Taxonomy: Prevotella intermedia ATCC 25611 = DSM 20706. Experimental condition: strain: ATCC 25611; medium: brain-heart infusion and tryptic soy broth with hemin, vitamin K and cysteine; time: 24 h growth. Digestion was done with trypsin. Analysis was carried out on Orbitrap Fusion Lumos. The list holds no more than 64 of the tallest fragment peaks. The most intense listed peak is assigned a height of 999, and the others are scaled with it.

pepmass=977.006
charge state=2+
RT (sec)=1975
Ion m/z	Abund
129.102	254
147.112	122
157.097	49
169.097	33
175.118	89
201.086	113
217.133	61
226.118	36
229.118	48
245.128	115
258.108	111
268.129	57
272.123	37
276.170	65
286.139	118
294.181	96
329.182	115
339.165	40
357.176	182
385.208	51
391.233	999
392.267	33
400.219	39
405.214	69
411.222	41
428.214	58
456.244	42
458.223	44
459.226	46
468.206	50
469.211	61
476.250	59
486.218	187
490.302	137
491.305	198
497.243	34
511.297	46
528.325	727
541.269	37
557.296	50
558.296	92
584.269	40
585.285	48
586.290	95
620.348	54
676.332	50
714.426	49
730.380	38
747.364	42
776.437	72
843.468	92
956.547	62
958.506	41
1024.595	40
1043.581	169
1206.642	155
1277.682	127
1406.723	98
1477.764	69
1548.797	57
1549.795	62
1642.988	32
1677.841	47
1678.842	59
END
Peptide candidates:
1. FKEAAEAYSILSDPQKR (0.99)
Modified residues: none
Chemical formula: C87H137N23O28
Calculated monoisotopic mass: 1952.0003 Da
Bond coverage: 12 of 16
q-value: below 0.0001
Annotated peaks: y(1) at 175.118 | internal EAA at 272.123 | b(2) at 276.170 | internal KEA at 329.182 | internal KEAA at 400.219 | b(3) at 405.214 | b(4)-NH3 at 459.226 | b(4) at 476.250 | y(4)-NH3 at 511.297 | y(4) at 528.325 | b(6) at 676.332 | y(6) at 730.380 | b(7) at 747.364 | y(7) at 843.468 | y(8) at 956.547 | y(9) at 1043.581 | y(10) at 1206.642 | y(11) at 1277.682 | y(12) at 1406.723 | y(13) at 1477.764 | y(14) at 1548.797 | y(14) isotope at 1549.795 | y(15) at 1677.841 | y(15) isotope at 1678.842